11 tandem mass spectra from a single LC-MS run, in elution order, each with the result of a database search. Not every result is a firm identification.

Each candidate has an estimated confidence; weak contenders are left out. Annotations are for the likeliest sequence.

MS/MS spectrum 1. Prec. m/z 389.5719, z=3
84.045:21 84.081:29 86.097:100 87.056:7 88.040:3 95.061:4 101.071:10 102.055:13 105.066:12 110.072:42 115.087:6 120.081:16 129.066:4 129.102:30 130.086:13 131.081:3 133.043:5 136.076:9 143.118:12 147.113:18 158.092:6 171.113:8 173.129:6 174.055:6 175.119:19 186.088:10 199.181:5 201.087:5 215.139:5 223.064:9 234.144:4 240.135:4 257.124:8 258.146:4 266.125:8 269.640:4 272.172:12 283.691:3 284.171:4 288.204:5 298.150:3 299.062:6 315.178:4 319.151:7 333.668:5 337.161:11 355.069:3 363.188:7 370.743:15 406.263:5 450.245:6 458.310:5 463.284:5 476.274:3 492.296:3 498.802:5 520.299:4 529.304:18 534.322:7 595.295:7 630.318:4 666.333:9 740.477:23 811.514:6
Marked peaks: 175.12 (y1+), 288.20 (y2+), 458.31 (y4+), 740.48 (y6+), 370.74 (y6++), 811.51 (y7+), 406.26 (y7++), 463.28 (y8++), 498.80 (y9++), 534.32 (y10++), 171.11 (b2+), 158.09 (y1-NH3+), 143.12 (a2+), 257.12 (internal AAN), 86.10 (imm(L/I)), 87.06 (imm(N))
Possible identities: {"VAANAPK[Carbamidomethyl]GILR": "75%", "anything else": "25%"}
Observed mass: 1165.694 Da

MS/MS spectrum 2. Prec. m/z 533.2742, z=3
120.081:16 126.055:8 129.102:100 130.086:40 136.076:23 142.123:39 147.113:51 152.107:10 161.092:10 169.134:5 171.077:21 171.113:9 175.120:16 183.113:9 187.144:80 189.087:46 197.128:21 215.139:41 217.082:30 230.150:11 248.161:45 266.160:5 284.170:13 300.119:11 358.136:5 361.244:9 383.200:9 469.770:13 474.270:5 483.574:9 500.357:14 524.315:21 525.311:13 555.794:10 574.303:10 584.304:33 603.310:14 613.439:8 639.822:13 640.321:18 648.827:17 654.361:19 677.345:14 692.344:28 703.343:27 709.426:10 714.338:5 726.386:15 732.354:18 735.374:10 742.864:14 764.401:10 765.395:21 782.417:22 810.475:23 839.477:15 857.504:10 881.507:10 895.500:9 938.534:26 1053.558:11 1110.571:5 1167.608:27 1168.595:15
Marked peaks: 147.11 (y1+), 248.16 (y2+), 361.24 (y3+), 709.43 (y5+), 810.48 (y6+), 881.51 (y7+), 938.53 (y8+), 469.77 (y8++), 1053.56 (y9+), 1110.57 (y10+), 555.79 (y10++), 1167.61 (y11+), 584.30 (y11++), 648.83 (y12++), 692.34 (y13++), 742.86 (y14++), 215.14 (b2+), 129.10 (y1-H2O+), 130.09 (y1-NH3+), 230.15 (y2-H2O+), 639.82 (y12-H2O++), 197.13 (b2-H2O+), 187.14 (a2+), 161.09 (internal TS-CO), 171.08 (internal TS-H2O), 189.09 (internal TS), 217.08 (internal SE), 136.08 (imm(Y)), 640.32 (y12-H2O++ M+1)
Possible identities: {"ITSEGGDGATK[Carbamidomethyl]YITK": "75%", "anything else": "25%"}
Observed mass: 1596.801 Da

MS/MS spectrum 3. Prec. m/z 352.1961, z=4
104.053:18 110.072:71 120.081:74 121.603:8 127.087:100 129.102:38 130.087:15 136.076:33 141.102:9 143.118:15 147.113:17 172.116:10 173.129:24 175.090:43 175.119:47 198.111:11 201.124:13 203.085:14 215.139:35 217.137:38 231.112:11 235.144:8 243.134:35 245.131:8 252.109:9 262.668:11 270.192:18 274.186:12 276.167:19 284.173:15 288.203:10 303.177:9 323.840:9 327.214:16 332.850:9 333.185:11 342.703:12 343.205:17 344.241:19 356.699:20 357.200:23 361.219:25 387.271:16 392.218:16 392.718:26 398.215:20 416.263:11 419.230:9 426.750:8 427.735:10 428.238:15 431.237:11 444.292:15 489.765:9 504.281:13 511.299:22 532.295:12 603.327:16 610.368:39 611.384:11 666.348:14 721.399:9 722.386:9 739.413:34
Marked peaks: none made
Possible identities: unknown
Observed mass: 1404.755 Da

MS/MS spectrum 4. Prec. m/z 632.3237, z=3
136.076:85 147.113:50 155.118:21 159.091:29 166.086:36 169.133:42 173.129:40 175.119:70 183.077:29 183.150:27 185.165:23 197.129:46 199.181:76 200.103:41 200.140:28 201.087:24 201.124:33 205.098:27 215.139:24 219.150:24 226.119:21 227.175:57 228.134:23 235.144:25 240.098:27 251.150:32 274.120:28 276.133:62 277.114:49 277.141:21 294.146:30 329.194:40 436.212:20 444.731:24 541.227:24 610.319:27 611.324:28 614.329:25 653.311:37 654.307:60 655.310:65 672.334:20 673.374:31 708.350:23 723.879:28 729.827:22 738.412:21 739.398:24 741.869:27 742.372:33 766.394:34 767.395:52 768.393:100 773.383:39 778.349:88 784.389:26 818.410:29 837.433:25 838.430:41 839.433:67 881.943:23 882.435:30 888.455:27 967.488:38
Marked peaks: 175.12 (y1+), 329.19 (y3+), 672.33 (y6+), 773.38 (y7+), 729.83 (y12++), 778.35 (y13++), 227.18 (b2+), 655.31 (y6-NH3+), 882.44 (y15-H2O++), 199.18 (a2+), 159.09 (imm(W))
Possible identities: {"LLLPGW[Dioxidation]C[Carbamidomethyl]HLTVEDGPR": "35%", "anything else": "65%"}
Observed mass: 1893.949 Da

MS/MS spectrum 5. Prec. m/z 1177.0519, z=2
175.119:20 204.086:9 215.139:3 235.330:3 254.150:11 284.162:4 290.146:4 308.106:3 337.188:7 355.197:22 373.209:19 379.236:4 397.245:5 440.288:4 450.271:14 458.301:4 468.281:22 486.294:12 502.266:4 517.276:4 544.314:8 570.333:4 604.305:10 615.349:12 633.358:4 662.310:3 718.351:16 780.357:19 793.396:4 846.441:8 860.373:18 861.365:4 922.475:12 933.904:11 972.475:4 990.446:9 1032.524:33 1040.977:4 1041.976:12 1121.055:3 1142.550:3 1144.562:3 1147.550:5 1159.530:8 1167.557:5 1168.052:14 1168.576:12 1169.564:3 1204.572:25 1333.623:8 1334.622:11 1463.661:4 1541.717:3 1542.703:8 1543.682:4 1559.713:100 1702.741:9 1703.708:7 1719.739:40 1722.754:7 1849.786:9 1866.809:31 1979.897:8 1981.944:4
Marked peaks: 175.12 (y1+), 290.15 (y2+), 517.28 (y4+), 604.31 (y5+), 718.35 (y6+), 846.44 (y7+), 1032.52 (y8+), 1147.55 (y9+), 1204.57 (y10+), 1333.62 (y11+), 1559.71 (y13+), 780.36 (y13++), 1719.74 (y14+), 860.37 (y14++), 1866.81 (y15+), 933.90 (y15++), 1979.90 (y16+), 990.45 (y16++), 1040.98 (y17++), 373.21 (b4+), 486.29 (b5+), 633.36 (b6+), 793.40 (b7+), 1849.79 (y15-NH3+), 254.15 (b3-H2O+), 355.20 (b4-H2O+), 468.28 (b5-H2O+), 615.35 (b6-H2O+), 458.30 (a5+), 1167.56 (prec-H2O++), 215.14 (internal LT), 308.11 (internal FC[Carbamidomethyl]), 1168.05 (prec-H2O++ M+1), 1334.62 (y11+ M+1)
Possible identities: {"ASLTLFC[Carbamidomethyl]PEEGDWKNSNLDR via the M+1 peak": "99%"}
Monoisotopic mass: 2351.0852 Da
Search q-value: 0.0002
Observed mass: 2352.089 Da (M+1 peak)

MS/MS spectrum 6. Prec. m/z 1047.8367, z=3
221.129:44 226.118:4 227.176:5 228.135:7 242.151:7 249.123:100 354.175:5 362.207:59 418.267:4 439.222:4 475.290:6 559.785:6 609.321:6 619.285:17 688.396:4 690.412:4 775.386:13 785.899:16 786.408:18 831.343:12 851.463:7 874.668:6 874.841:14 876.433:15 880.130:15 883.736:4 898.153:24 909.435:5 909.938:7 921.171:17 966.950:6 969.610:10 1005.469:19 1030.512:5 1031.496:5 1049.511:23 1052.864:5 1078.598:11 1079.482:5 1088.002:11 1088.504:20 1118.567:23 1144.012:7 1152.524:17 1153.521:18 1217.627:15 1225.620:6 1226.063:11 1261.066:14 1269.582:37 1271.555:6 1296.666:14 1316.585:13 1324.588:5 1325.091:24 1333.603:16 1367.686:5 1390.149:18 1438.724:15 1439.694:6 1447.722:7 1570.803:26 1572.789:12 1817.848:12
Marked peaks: 619.29 (y6+), 775.39 (y7+), 876.43 (y8+), 1005.47 (y9+), 1118.57 (y10+), 559.79 (y10++), 1217.63 (y11+), 609.32 (y11++), 1570.80 (y14+), 785.90 (y14++), 1817.85 (y16+), 909.44 (y16++), 966.95 (y17++), 1088.00 (y19++), 1152.52 (y20++), 1226.06 (y21++), 1269.58 (y22++), 1333.60 (y23++), 249.12 (b2+), 362.21 (b3+), 475.29 (b4+), 1390.15 (b23++), 1079.48 (y19-NH3++), 1144.01 (y20-NH3++), 1261.07 (y22-NH3++), 1324.59 (y23-H2O++), 1325.09 (y23-NH3++), 221.13 (a2+), 226.12 (internal PQ), 227.18 (internal II), 228.14 (internal QV), 242.15 (internal IQ), 354.18 (internal PQQ), 786.41 (y14++ M+1), 909.94 (y16++ M+1), 1088.50 (y19++ M+1)
Possible identities: {"TFIIQSFENQDSC[Carbamidomethyl]PQQVLETRPC[Carbamidomethyl]TGGK via the M+1 peak": "99%"}
Monoisotopic mass: 3139.4703 Da
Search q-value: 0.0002
Observed mass: 3140.488 Da (M+1 peak)

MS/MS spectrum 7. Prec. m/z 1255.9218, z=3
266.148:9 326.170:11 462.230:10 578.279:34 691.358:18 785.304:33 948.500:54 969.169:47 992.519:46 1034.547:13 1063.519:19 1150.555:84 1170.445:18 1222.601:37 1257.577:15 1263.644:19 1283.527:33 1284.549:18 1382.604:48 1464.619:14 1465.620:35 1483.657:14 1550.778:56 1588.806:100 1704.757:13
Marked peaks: 578.28 (y5+), 691.36 (y6+), 948.50 (y9+), 1063.52 (y10+), 1150.56 (y11+), 1263.64 (y12+), 1588.81 (y15+), 785.30 (b7+), 1170.45 (b11+), 1283.53 (b12+), 1382.60 (b13+), 1483.66 (b14+), 1465.62 (b14-H2O+), 326.17 (internal PDI)
Possible identities: {"STDTEHNPC[Carbamidomethyl]GAIVTGYTDQQPDIISN[Deamidated]GSILSNETK via the M+2 peak": "90%"}
Monoisotopic mass: 3762.7167 Da
Taxon: Homo sapiens
Observed mass: 3764.744 Da (M+2 peak)

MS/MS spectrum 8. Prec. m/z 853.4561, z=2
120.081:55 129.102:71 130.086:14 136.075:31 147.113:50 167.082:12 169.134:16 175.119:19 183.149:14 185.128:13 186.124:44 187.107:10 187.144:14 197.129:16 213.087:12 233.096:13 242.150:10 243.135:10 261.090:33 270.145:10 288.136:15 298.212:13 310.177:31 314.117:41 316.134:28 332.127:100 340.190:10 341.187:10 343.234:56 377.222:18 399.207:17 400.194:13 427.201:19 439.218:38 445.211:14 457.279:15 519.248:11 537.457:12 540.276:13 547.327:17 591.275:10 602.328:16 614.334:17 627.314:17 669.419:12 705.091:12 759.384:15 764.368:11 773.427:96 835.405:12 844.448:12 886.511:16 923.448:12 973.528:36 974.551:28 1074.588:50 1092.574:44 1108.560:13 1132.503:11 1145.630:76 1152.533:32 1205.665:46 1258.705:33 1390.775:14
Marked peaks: 147.11 (y1+), 343.23 (y3+), 457.28 (y4+), 669.42 (y6+), 1092.57 (y9+), 1205.67 (y10+), 1390.78 (y12+), 316.13 (b3+), 614.33 (b6+), 519.25 (b9++), 129.10 (y1-H2O+), 130.09 (y1-NH3+), 288.14 (a3+), 844.45 (prec-H2O++), 136.08 (imm(Y))
Possible identities: {"[Formyl]-MGVGKLEMYVLNPVK": "75%", "anything else": "25%"}
Observed mass: 1704.898 Da

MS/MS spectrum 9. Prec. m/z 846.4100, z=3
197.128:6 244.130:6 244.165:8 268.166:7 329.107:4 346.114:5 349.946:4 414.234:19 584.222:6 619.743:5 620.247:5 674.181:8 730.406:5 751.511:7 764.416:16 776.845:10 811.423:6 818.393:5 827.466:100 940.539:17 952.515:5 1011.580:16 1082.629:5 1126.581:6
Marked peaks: 730.41 (y8+), 827.47 (y9+), 414.23 (y9++), 940.54 (y10+), 268.17 (internal LPG)
Possible identities: {"YRC[Carbamidomethyl]VSDSQC[Carbamidomethyl]GPERLPGGGILTGR via the M+2 peak": "40%", "YRC[Carbamidomethyl]VSDSQ[Deamidated]C[Carbamidomethyl]GPERLPGGGILTGR via the M+1 peak": "20%", "anything else": "40%"}
Observed mass: 2536.208 Da (M+2 peak)

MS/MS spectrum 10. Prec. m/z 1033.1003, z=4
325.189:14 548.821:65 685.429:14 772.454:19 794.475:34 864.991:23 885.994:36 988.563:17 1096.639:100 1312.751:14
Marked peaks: 685.43 (y6+), 772.45 (y7+), 1096.64 (y10+), 548.82 (y10++), 794.48 (b7+), 325.19 (b3-H2O+)
Possible identities: {"LTQPQILPLVQGQSTVLPVHVLGPTVVSQPQVSPLTVQK via the M+3 peak": "55%", "anything else": "45%"}
Observed mass: 4128.372 Da (M+3 peak)

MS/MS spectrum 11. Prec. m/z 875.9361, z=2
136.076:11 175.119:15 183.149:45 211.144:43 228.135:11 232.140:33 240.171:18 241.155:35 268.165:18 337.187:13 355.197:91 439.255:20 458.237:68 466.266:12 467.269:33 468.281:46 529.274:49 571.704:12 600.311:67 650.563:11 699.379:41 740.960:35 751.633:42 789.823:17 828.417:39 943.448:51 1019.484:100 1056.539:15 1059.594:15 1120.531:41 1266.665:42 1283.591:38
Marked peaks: 175.12 (y1+), 1019.48 (y8+), 1120.53 (y9+), 1283.59 (y10+), 241.16 (b2+), 355.20 (b3+), 468.28 (b4+), 337.19 (b3-H2O+), 136.08 (imm(Y))
Possible identities: {"[Formyl]-VLNLYTPVNEFEER": "35%", "anything else": "65%"}
Observed mass: 1749.858 Da

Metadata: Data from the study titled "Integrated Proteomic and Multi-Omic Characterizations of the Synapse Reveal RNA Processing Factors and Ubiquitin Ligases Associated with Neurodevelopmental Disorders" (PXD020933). Species in the dataset: Homo sapiens and Mus musculus. The study maps the composition of the excitatory synapse by proteomics of postsynaptic density (PSD) preparations from human iPSC-derived induced neurons and third-trimester fetal human cortex. It also maps the interactors of the neurodevelopmental disorder proteins CUL3 and DDX3X by immunoprecipitation from adult mouse cortex, with IgG as control. Experimental condition: strain: hiPSC-derived induced neurons; material: induced neurons; time: 3 weeks; extract: postsynaptic density fraction. Peptides were produced with trypsin as the protease. The instrument was Q Exactive, and the fragmentation method was HCD.